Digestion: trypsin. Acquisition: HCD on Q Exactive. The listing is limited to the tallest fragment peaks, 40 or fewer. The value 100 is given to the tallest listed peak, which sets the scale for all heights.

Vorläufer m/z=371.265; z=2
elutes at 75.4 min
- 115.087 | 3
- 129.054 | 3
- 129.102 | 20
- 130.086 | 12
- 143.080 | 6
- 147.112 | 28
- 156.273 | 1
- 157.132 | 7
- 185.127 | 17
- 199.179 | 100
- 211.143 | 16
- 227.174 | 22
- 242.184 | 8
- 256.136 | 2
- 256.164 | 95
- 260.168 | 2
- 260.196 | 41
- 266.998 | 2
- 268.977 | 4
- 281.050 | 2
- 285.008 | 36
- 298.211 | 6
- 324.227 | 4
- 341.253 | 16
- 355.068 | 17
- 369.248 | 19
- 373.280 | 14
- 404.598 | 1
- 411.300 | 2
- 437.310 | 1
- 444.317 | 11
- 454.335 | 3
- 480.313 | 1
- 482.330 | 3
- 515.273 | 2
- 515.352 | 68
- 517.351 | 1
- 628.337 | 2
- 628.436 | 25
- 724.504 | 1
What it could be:
- LLAALLK (about even, 60%)
- LIAALLK (about even, 40%)
These differ only by I and L, which have the same mass.
Precursor neutral mass: 740.515 Da
Identified fragments for the leading candidate:
147.112 → y1
260.196 → y2
373.280 → y3
444.317 → y4
515.352 → y5
628.436 → y6
227.174 → b2
298.211 → b3
369.248 → b4
482.330 → b5
129.102 → y1-H2O
130.086 → y1-NH3
242.184 → y2-H2O
199.179 → a2
341.253 → a4
454.335 → a5
115.087 → internal AA-CO
143.080 → internal AA
157.132 → internal LA-CO
185.127 → internal LA
256.164 → internal LAA